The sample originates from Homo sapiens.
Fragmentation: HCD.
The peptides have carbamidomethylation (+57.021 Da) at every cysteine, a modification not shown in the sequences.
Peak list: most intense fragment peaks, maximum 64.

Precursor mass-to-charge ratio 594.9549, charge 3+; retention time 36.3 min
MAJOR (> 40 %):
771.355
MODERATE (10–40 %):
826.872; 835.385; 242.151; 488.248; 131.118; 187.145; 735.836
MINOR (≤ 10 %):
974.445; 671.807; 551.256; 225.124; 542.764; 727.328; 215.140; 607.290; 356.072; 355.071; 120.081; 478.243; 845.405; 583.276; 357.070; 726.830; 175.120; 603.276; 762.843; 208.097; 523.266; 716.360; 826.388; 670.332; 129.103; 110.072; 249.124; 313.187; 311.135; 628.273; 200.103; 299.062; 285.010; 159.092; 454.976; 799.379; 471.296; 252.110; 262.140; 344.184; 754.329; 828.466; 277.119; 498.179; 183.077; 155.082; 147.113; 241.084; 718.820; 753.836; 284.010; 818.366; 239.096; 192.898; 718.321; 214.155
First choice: LQAQEEEREFYNAR
Confidence: almost certain
Next best: none close
Modifications: none | Calculated monoisotopic mass: 1781.8333 Da | Precursor error: +5.4 ppm | Protein: Smad nuclear-interacting protein 1 (SNIP1, Q8TAD8) | Taxon: Homo sapiens | Measured neutral mass: 1781.843 Da | Residues whose order the peaks leave open: Y11-A13
What each peak is:
* 175.12 = y1
* 523.27 = y4
* 670.33 = y5
* 799.38 = y6
* 478.24 = y7(2+)
* 542.76 = y8(2+)
* 607.29 = y9(2+)
* 671.81 = y10(2+)
* 735.84 = y11(2+)
* 771.36 = y12(2+)
* 835.39 = y13(2+)
* 242.15 = b2
* 313.19 = b3
* 726.83 = y11-H2O(2+)
* 727.33 = y11-NH3(2+)
* 762.84 = y12-NH3(2+)
* 826.87 = y13-NH3(2+)
* 225.12 = b2-NH3
* 214.16 = a2
* 200.10 = internal QA
* 249.12 = internal EF-CO
* 277.12 = internal EF
* 120.08 = immonium F